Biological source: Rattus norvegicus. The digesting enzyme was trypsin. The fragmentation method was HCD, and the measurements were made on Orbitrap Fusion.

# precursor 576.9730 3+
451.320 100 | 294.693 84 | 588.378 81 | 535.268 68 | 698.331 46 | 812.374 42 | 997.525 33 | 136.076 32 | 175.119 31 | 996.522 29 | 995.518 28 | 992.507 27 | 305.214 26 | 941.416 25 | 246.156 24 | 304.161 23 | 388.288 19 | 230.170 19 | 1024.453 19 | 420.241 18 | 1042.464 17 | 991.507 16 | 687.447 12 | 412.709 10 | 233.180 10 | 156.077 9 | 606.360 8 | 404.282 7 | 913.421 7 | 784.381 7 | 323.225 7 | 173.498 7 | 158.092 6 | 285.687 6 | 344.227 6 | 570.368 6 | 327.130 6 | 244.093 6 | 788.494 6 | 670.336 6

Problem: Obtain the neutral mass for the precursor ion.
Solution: From (m/z − 1.00728) × 3 we get 1727.897 Da.

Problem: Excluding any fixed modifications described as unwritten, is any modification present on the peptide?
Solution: Modified: yes (a TMTpro tag on the N-terminus and a TMTpro tag on K9).

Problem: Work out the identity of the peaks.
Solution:
* 451.320 = y1
* 588.378 = y2
* 294.693 = y2(2+)
* 687.447 = y3
* 344.227 = y3(2+)
* 788.494 = y4
* 420.241 = b1
* 535.268 = b2
* 698.331 = b3
* 812.374 = b4
* 941.416 = b5
* 1042.464 = b6
* 570.368 = y2-18
* 1024.453 = b6-18
* 670.336 = a3
* 784.381 = a4
* 913.421 = a5
* 244.093 = int NE
* 136.076 = immonium Y
* 305.214 = cleaved tag

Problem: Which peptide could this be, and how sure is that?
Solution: (tmtpro)-DDYNETVHK(tmtpro) 0.99

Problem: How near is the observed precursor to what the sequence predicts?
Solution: The calculated m/z is 576.9731, so the error is -0.2 ppm.

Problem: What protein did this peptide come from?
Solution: Serine/threonine-protein kinase TBK1 (Tbk1, D4A7D3), residues 452 to 460.